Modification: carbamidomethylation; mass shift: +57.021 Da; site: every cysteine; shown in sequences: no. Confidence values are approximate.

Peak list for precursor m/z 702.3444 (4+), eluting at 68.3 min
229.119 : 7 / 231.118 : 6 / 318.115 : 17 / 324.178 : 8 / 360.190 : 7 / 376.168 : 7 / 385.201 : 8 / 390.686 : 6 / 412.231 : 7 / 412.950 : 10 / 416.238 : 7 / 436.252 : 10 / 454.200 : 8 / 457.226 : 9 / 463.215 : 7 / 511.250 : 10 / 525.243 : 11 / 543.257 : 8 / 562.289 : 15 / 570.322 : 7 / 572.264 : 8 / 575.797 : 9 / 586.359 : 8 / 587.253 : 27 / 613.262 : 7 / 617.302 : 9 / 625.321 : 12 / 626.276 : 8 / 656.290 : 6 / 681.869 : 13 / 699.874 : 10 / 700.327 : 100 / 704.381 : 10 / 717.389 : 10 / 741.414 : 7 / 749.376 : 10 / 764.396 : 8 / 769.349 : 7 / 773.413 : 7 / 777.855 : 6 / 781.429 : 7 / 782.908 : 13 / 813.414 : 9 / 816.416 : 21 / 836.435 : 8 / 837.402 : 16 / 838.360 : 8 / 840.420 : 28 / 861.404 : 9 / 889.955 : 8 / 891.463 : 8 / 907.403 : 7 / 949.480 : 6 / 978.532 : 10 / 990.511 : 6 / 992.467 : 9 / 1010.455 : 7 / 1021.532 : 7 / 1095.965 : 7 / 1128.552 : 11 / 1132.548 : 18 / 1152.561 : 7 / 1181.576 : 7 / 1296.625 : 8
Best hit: VMTPNPESATVDMAIVEALHIMHN[Deamidated]GK, 75% / other, 25%
Observed mass: 2805.348 Da
What each peak is:
229.119 : 7 "n/a" / 231.118 : 6 "b2" / 318.115 : 17 "int. DMA" / 324.178 : 8 "n/a" / 360.190 : 7 "n/a" / 376.168 : 7 "n/a" / 385.201 : 8 "n/a" / 390.686 : 6 "n/a" / 412.231 : 7 "n/a" / 412.950 : 10 "n/a" / 416.238 : 7 "n/a" / 436.252 : 10 "n/a" / 454.200 : 8 "n/a" / 457.226 : 9 "n/a" / 463.215 : 7 "n/a" / 511.250 : 10 "n/a" / 525.243 : 11 "b5-H2O" / 543.257 : 8 "b5" / 562.289 : 15 "n/a" / 570.322 : 7 "n/a" / 572.264 : 8 "n/a" / 575.797 : 9 "y10²⁺" / 586.359 : 8 "n/a" / 587.253 : 27 "y5" / 613.262 : 7 "n/a" / 617.302 : 9 "n/a" / 625.321 : 12 "y11²⁺" / 626.276 : 8 "n/a" / 656.290 : 6 "n/a" / 681.869 : 13 "y12²⁺" / 699.874 : 10 "n/a" / 700.327 : 100 "n/a" / 704.381 : 10 "n/a" / 717.389 : 10 "y13²⁺" / 741.414 : 7 "n/a" / 749.376 : 10 "n/a" / 764.396 : 8 "n/a" / 769.349 : 7 "b7" / 773.413 : 7 "n/a" / 777.855 : 6 "n/a" / 781.429 : 7 "n/a" / 782.908 : 13 "y14²⁺" / 813.414 : 9 "n/a" / 816.416 : 21 "n/a" / 836.435 : 8 "n/a" / 837.402 : 16 "y7" / 838.360 : 8 "n/a" / 840.420 : 28 "y15²⁺" / 861.404 : 9 "n/a" / 889.955 : 8 "y16²⁺" / 891.463 : 8 "n/a" / 907.403 : 7 "n/a" / 949.480 : 6 "n/a" / 978.532 : 10 "n/a" / 990.511 : 6 "n/a" / 992.467 : 9 "n/a" / 1010.455 : 7 "b10-H2O" / 1021.532 : 7 "y9" / 1095.965 : 7 "n/a" / 1128.552 : 11 "n/a" / 1132.548 : 18 "y21²⁺" / 1152.561 : 7 "n/a" / 1181.576 : 7 "n/a" / 1296.625 : 8 "n/a"

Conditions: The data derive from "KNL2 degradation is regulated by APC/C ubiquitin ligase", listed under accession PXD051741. The origin of the sample is Arabidopsis thaliana. Sample details: extract: IgG bead affinity purification, in-gel tryptic digest. For digestion, trypsin was used. The instrument in this experiment was maXis.